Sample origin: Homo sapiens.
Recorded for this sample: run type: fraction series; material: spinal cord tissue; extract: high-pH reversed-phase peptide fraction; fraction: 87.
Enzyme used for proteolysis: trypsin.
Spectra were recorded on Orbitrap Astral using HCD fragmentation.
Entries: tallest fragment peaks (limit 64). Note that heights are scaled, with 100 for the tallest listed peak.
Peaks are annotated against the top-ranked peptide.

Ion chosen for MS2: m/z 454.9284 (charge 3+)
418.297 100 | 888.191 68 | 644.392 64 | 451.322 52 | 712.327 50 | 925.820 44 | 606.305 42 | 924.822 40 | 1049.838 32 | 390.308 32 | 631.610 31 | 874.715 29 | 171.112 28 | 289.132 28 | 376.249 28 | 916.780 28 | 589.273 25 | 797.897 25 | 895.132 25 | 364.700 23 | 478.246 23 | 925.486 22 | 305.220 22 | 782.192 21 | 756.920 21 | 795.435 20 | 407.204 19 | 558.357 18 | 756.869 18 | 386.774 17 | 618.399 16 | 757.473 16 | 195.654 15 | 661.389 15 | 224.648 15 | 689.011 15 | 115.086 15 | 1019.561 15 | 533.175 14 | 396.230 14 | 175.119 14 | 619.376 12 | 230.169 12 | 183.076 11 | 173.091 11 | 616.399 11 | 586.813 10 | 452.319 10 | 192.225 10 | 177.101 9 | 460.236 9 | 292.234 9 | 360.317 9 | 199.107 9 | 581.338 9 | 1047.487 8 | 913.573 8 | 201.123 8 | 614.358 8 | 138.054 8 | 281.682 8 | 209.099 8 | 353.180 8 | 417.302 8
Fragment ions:
m/z 175.119: y1+
m/z 289.132: y2-NH3+
m/z 390.308: a1+
m/z 407.204: y3+
m/z 418.297: b1+
m/z 460.236: y4-H2O+
m/z 478.246: y4+
m/z 589.273: y5-NH3+
m/z 606.305: y5+
m/z 616.399: a3+
m/z 644.392: b3+
m/z 757.473: b4+
Ranking:
  [TMTpro]-IPEIQATMR | 0.99
Modifications: a TMTpro tag on the N-terminus | Molecular formula: C53[13C]7H104N14[15N]2O17S | Calculated mass: 1361.7662 Da | Error: -2.0 ppm | Intensity explained: 28% | Protein: Charged multivesicular body protein 3 (CHMP3, Q9Y3E7) | Residues: 120-128 | Organism: Homo sapiens | Measured neutral mass: 1361.763 Da | Residues the ladder does not order: P2-E3, T7-M8